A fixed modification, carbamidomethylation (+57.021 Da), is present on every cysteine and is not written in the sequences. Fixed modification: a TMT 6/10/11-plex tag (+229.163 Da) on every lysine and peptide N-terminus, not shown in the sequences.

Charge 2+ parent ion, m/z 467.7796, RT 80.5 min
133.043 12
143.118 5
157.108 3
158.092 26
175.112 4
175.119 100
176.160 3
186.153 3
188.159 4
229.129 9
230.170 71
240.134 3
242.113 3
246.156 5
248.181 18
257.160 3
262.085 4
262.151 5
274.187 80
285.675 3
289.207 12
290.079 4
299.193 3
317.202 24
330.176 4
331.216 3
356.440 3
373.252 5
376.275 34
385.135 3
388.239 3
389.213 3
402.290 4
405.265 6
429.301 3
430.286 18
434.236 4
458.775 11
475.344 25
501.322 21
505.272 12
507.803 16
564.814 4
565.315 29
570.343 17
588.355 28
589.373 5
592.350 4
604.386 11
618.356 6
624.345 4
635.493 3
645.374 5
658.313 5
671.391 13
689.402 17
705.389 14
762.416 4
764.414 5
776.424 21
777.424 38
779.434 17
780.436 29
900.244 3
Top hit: SIASTAR
Assignment confidence: near certain, 98%
Modified residues: only the fixed ones
Share of listed intensity explained: 47%
From protein: Superkiller complex protein 3 (SKIC3, Q6PGP7)
Protein positions: 1517-1523
Taxon: Homo sapiens
Precursor neutral mass: 933.545 Da
Order not shown by the fragments: none
Interpreted peaks:
  157.108 y1-18
  158.092 y1-17
  175.119 y1
  229.129 y2-17
  230.170 tag ion
  246.156 y2
  289.207 a1
  317.202 b1
  330.176 y3-17
  402.290 a2
  430.286 b2
  434.236 y4
  458.775 parent-18(2+)
  501.322 b3
  505.272 y5
  570.343 b4-18
  588.355 b4
  618.356 y6
  671.391 b5-18
  689.402 b5

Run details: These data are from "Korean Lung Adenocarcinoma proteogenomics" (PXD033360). Source organism: Homo sapiens. Sample details: material: lung tissue; clinical group: never-smoker lung adenocarcinoma without EGFR or ALK alteration; extract: tryptic peptides, high-pH reversed-phase fraction, global proteome; fraction: 15. Cleavage enzyme: trypsin. Recorded with HCD fragmentation (instrument: Q Exactive).